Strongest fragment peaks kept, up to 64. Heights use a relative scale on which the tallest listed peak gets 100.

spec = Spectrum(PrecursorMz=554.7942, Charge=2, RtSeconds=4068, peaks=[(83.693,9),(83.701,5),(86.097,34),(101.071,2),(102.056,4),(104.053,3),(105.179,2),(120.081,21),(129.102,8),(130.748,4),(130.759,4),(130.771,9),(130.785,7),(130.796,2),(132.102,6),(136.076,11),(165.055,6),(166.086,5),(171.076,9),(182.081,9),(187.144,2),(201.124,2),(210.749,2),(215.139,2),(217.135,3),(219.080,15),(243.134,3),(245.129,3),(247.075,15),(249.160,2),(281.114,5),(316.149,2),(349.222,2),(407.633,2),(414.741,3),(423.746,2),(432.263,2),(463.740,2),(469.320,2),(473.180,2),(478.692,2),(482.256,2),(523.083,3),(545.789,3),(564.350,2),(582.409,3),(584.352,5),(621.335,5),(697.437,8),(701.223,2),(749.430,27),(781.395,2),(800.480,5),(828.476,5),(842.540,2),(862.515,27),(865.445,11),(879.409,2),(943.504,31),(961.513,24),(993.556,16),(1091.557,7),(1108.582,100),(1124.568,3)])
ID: DMIKRALDF
Match probability: 99%
Could also be: none close
Modified residues: none; Theoretical neutral mass: 1107.5747 Da; Explained intensity: 62%; Cleavages seen: 6 of 8; From protein: Protein arginine N-methyltransferase 7 (PRMT7, Q9NVM4); Residues: 547-555; Protein's organism: Homo sapiens
Ion assignments: 86.097 Imm-L/I, 104.053 Imm-M, 120.081 Imm-F, 166.086 y1, 217.135 internal MI-28, 219.080 a2, 245.129 internal MI, 247.075 b2, 281.114 y2, 414.741 b7^2, 463.740 b8-17^2, 545.789 precursor-18^2, 621.335 y5, 749.430 y6, 800.480 a7, 828.476 b7, 862.515 y7, 943.504 b8, 993.556 y8, 1108.582 precursor

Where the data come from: The sample comes from Homo sapiens. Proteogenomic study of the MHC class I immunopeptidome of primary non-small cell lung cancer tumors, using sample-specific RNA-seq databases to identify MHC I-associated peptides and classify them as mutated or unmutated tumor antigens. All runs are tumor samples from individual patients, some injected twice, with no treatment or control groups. Conditions of this sample: material: lung tumor tissue; clinical group: non-small cell lung carcinoma; extract: MHC class I immunoprecipitation (W6/32), eluted peptides. No protease digestion was performed before the peptides were measured. Instrument = orbitrap.